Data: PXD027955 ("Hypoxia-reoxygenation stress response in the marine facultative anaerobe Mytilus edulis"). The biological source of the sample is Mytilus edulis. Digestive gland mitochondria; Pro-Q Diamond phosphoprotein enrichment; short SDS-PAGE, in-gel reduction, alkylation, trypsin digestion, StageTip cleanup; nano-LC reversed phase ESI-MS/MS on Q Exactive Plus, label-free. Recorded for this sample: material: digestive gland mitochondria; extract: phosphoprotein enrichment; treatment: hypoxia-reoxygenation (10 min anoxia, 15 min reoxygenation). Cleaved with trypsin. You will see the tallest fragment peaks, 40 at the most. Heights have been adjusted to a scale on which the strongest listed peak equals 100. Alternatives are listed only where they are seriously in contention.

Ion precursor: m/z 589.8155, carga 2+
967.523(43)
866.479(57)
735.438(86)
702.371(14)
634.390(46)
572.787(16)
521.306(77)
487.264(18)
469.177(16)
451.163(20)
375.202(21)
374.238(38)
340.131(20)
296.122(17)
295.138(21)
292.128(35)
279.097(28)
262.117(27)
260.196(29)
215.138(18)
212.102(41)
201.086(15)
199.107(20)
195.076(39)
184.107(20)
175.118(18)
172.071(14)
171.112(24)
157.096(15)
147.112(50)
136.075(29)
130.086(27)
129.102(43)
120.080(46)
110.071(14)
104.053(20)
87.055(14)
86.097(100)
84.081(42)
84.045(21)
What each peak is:
147.112,y1
260.196,y2
374.238,y3
521.306,y4
634.390,y5
735.438,y6
866.479,y7
967.523,y8
212.102,b2
129.102,y1-H2O
130.086,y1-NH3
195.076,b2-NH3
295.138,b3-H2O
296.122,b3-NH3
87.055,a1
184.107,a2
171.112,int(PT-CO)
199.107,int(PT)
215.138,int(TL)
262.117,int(FN)
375.202,int(LFN)
84.081,imm. K-NH3
86.097,imm. L/I
104.053,imm. M
120.080,imm. F
Top candidate: NPTMTLFNLK
Confidence: very strong, 99%
Mods: none
Formula: C53H87N13O15S
Mass error: -0.1 ppm
Share of listed intensity explained: 77%
Cleavages seen: 8 of 9
Protein: MFI2 (MEDL_31881, A0A8S3SAT8)
Residues: 382-391
Order taken from the database: N1-P2